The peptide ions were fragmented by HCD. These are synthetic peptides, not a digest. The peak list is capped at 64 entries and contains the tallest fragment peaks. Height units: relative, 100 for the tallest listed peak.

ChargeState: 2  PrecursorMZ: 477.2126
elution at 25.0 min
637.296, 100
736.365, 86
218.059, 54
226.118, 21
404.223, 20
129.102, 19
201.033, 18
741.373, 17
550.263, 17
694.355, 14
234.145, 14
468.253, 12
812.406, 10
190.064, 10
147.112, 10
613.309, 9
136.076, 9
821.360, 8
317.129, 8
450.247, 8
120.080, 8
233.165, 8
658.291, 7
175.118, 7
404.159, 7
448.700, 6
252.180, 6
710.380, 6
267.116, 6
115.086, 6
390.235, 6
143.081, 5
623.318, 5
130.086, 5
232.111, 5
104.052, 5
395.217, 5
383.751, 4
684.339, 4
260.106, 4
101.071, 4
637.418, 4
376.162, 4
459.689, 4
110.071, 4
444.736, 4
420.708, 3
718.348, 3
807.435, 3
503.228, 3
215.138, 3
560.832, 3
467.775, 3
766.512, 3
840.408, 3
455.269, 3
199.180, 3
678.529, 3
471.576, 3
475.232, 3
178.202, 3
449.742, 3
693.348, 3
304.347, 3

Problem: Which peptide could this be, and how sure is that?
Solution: GC(cam)VSC(cam)GVSK [99%]

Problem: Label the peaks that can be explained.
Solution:
- y1-18, 129.102
- y1-17, 130.086
- y1, 147.112
- a2, 190.064
- b2, 218.059
- int(C(cam)V-28), 232.111
- y2, 234.145
- int(C(cam)V), 260.106
- b3, 317.129
- a4, 376.162
- y4, 390.235
- b4, 404.159
- y8^2+, 448.700
- y5, 550.263
- y6, 637.296
- y7-18, 718.348
- y7, 736.365